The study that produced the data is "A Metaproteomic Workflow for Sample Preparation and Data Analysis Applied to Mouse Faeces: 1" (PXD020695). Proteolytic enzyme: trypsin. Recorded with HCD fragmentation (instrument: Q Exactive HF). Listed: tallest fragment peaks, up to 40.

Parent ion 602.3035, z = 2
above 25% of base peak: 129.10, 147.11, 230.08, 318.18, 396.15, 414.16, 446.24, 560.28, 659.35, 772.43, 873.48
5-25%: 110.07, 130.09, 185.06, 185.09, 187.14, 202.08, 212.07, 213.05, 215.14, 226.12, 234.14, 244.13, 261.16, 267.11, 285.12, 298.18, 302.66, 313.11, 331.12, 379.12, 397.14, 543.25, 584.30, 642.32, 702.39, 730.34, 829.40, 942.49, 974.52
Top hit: DNTTIVNGAGNK
Reliability: high
Elemental formula: C48H82N16O20
Calculated mass: 1202.5891 Da
Mass error: +2.8 ppm
Intensity explained: 75%
Bond coverage: 9 of 11
Observed mass: 1202.592 Da
Residues the ladder does not order: D1-N2, G8-A9
Annotation:
- 659.35: y7
- 129.10: y1-H2O
- 230.08: b2
- 560.28: y6
- 772.43: y8
- 414.16: b4-H2O
- 873.48: y9
- 147.11: y1
- 446.24: y5
- 318.18: y3
- 261.16: y2
- 130.09: y1-NH3
- 313.11: b3-H2O
- 187.14: int TI-CO
- 212.07: b2-H2O
- 213.05: b2-NH3
- 331.12: b3
- 974.52: y10
- 215.14: int TI
- 543.25: y6-NH3
- 244.13: y2-NH3
- 642.32: y7-NH3
- 202.08: a2